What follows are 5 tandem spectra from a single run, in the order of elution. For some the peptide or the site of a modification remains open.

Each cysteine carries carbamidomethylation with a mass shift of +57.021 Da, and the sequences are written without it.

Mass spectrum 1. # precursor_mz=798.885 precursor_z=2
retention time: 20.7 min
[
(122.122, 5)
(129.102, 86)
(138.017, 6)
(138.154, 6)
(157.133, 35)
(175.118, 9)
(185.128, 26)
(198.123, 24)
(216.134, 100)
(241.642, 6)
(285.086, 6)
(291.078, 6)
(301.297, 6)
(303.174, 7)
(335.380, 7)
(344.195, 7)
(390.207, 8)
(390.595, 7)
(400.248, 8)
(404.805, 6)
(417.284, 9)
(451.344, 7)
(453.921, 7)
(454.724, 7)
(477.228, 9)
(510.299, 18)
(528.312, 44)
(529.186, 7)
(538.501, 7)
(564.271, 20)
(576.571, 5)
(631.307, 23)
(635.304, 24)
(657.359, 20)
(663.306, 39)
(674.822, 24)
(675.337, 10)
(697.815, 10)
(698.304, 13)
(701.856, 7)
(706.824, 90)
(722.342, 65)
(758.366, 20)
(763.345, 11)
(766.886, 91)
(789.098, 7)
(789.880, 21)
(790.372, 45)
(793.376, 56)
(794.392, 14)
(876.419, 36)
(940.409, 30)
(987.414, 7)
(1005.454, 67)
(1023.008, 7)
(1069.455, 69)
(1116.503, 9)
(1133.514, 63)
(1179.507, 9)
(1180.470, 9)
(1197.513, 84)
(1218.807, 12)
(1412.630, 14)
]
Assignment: ALSKQEM[+15.9949]ASASSSQR (high, 99%)
Matched peaks:
157.133  a2
175.118  y1
185.128  b2
198.123  int(SK-H2O)
216.134  int(SK)
303.174  y2
390.207  y3
400.248  b4
510.299  b5-H2O
528.312  b5
564.271  y5
631.307  y12-CH4SO++
635.304  y6
657.359  b6
663.306  y12++
674.822  y13-CH4SO++
697.815  y13-H2O++
698.304  y13-NH3++
706.824  y13++
722.342  y7
766.886  p-CH4SO++
789.880  p-H2O++
790.372  p-NH3++
793.376  y8
876.419  y9-CH4SO
940.409  y9
1005.454  y10-CH4SO
1069.455  y10
1133.514  y11-CH4SO
1179.507  y11-H2O
1180.470  y11-NH3
1197.513  y11
1412.630  y13

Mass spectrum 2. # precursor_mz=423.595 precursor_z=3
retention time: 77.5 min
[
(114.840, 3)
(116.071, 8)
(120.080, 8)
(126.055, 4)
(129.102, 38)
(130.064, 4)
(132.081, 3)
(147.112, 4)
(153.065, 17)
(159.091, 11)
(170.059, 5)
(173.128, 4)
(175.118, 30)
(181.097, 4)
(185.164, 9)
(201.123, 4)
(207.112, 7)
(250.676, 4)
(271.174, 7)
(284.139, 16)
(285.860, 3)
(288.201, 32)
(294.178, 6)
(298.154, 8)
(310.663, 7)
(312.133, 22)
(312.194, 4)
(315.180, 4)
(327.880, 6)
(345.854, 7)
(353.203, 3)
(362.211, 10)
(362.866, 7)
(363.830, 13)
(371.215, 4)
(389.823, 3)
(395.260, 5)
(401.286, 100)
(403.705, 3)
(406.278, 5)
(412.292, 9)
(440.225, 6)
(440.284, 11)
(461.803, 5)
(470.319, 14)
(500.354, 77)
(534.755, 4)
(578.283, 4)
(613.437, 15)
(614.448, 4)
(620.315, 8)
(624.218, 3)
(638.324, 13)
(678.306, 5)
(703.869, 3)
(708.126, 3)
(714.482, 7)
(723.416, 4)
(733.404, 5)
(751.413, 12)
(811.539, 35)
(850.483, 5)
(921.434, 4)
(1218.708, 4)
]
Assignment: [+42.0106]-TWKPTLVILR (high, 99%)
Matched peaks:
116.071  a1
159.091  imm(W)
175.118  y1
271.174  y2-NH3
288.201  y2
294.178  int(PTL-H2O)
312.133  b2-H2O
312.194  int(PTL)
315.180  int(WK)
401.286  y3
406.278  y7++
440.225  b3-H2O
440.284  int(KPTL)
461.803  y8-NH3++
470.319  y8++
500.354  y4
613.437  y5
638.324  b5-H2O
714.482  y6
751.413  b6-H2O
811.539  y7
850.483  b7-H2O

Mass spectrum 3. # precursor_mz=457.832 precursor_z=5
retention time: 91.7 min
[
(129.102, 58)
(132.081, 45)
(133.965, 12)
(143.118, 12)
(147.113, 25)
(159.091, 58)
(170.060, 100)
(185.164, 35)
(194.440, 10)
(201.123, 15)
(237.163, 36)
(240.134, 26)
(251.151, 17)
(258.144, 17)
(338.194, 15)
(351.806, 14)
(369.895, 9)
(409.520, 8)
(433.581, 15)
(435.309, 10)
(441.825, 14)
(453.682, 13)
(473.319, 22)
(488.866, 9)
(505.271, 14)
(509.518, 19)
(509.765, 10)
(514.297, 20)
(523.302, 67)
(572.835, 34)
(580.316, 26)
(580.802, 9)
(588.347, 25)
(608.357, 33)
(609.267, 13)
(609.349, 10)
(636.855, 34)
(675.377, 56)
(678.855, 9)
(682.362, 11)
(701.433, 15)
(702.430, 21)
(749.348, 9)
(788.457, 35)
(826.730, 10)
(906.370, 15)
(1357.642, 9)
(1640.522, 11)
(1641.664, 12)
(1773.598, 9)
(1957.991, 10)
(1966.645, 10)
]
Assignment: WLHNEDQM[+15.9949]AVEKLSDGIRK (fairly high, 90%)
Matched peaks:
129.102  y1-H2O
147.113  y1
159.091  imm(W)
201.123  int(LS)
237.163  y4++
240.134  int(EK-H2O)
251.151  int(LH)
258.144  int(EK)
338.194  y6++
473.319  y4
514.297  y9-H2O++
523.302  y9++
572.835  y10++
588.347  y5
608.357  y11++
675.377  y6
749.348  b12++
788.457  y7
906.370  b7-NH3

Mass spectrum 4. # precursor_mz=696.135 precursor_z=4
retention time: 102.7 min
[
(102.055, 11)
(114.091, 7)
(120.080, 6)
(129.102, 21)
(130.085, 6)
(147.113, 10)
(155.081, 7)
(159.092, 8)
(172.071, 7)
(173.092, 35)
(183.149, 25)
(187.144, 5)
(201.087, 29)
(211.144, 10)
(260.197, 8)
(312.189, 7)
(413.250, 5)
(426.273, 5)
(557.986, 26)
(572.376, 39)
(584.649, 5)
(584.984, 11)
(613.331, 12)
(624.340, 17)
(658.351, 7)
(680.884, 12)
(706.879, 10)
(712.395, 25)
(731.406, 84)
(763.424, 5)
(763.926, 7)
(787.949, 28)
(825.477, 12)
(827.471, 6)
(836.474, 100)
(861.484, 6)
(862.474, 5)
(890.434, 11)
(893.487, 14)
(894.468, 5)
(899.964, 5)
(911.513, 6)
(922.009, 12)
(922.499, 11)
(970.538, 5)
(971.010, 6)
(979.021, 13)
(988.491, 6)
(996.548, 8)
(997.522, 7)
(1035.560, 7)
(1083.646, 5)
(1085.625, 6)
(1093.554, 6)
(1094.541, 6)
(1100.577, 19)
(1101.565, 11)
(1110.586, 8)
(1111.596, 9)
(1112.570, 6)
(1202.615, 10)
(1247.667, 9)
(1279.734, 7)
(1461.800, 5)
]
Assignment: AENGKLVINGNPITIFQERDPSKIK (high, 99%)
Matched peaks:
102.055  imm(E)
120.080  imm(F)
129.102  y1-H2O
130.085  y1-NH3
147.113  y1
172.071  int(NG)
173.092  a2
183.149  int(PI-CO)
201.087  b2
211.144  int(PI)
260.197  y2
312.189  int(PIT)
413.250  b8++
426.273  int(PSKI)
557.986  y14+++
572.376  y5
613.331  b6
624.340  y10++
680.884  y11++
712.395  b7
731.406  y12++
787.949  y13++
825.477  b8
827.471  y14-H2O++
836.474  y14++
893.487  y15++
922.009  y16++
922.499  b9-NH3
979.021  y17++
996.548  b10
1035.560  y18++
1093.554  b11-NH3
1110.586  b11
1111.596  b11 isotope
1247.667  y10
1461.800  y12

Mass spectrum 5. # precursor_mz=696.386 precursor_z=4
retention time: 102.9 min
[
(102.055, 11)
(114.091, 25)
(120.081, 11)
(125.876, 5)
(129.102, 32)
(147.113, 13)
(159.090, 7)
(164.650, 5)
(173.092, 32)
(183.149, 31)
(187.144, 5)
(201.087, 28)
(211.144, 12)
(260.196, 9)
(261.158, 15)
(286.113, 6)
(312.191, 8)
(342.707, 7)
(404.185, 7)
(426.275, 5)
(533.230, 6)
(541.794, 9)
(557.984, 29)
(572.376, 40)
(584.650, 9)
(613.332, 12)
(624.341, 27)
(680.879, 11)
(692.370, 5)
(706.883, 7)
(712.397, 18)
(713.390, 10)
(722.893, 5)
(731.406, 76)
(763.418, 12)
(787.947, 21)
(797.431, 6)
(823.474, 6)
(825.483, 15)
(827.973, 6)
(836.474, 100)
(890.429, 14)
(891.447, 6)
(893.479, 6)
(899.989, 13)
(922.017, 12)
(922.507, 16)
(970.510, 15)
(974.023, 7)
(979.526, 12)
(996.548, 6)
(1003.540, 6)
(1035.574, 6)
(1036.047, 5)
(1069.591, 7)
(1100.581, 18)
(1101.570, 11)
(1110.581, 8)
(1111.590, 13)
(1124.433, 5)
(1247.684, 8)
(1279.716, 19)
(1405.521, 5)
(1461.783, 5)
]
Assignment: AENGKLVINGNPITIFQERDPSKIK with an M+1 precursor (medium, 80%); AENGKLVINGN[+0.9840]PITIFQERDPSKIK (very low, 10%)
Matched peaks (top candidate):
102.055  imm(E)
120.081  imm(F)
129.102  y1-H2O
147.113  y1
173.092  a2
183.149  int(PI-CO)
201.087  b2
211.144  int(PI)
260.196  y2
261.158  int(IF)
286.113  int(NGN)
312.191  int(PIT)
541.794  y9-H2O++
557.984  y14+++
572.376  y5
613.332  b6
624.341  y10++
680.879  y11++
712.397  b7
722.893  y12-NH3++
731.406  y12++
787.947  y13++
825.483  b8
836.474  y14++
922.017  y16++
922.507  b9-NH3
970.510  y17-NH3++
979.526  b10-NH3
996.548  b10
1035.574  y18++
1110.581  b11
1111.590  b11 isotope
1247.684  y10

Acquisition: This one is from Homo sapiens. The proteins were cleaved with trypsin. The peptide ions were fragmented by HCD.